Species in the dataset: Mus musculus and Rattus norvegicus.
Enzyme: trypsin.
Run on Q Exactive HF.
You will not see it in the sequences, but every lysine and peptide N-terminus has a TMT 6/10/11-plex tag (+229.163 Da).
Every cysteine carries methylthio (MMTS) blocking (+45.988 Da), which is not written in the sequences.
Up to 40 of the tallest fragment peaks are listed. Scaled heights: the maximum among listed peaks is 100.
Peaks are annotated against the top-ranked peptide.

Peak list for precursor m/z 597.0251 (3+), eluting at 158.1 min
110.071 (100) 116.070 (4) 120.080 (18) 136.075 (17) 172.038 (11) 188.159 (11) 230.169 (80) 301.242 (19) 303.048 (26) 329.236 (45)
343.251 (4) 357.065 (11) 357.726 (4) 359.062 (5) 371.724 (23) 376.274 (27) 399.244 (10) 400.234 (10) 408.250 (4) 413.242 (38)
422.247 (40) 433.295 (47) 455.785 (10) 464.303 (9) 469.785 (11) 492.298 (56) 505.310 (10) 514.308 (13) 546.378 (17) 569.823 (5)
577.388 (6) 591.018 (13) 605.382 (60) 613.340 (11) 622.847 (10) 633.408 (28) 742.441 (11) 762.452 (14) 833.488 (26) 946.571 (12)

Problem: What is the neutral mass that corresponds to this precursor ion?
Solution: 1788.053 Da [(m/z − 1.00728) × 3].

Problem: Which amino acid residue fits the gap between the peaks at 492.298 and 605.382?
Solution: Gap 113.084: leucine or isoleucine (L/I), residue mass 113.084.

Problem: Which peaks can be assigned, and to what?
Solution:
376.274: y1 +K
433.295: y2 +G
546.378: y3 +I
633.408: y4 +S
762.452: y5 +E
833.488: y6 +A
946.571: y7 +L
329.236: b1 +V
492.298: b2 +Y
605.382: b3 +L
742.441: b4 +H
371.724: b4²⁺
422.247: b5²⁺ +T
514.308: b7²⁺ +LA
413.242: b5-H2O²⁺
469.785: b6-H2O²⁺
569.823: b8-H2O²⁺
613.340: b9-H2O²⁺
301.242: a1
464.303: a2
577.388: a3
591.018: precursor-H2O³⁺
110.071: imm(H)
136.075: imm(Y)
230.169: intact tag

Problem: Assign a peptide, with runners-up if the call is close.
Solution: VYLHTLAESIGK (confidence 99%)

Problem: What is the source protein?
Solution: Guanylate cyclase soluble subunit alpha-1 (Gucy1a1, P19686, Rattus norvegicus), residues 68 to 79; number of other genes with the same peptide: 1.

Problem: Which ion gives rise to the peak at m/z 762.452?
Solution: m/z 762.452 represents y5, namely the last 5 residues (ESIGK), charge 1+.

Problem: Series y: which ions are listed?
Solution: y1, y2, y3, y4, y5, y6 and y7.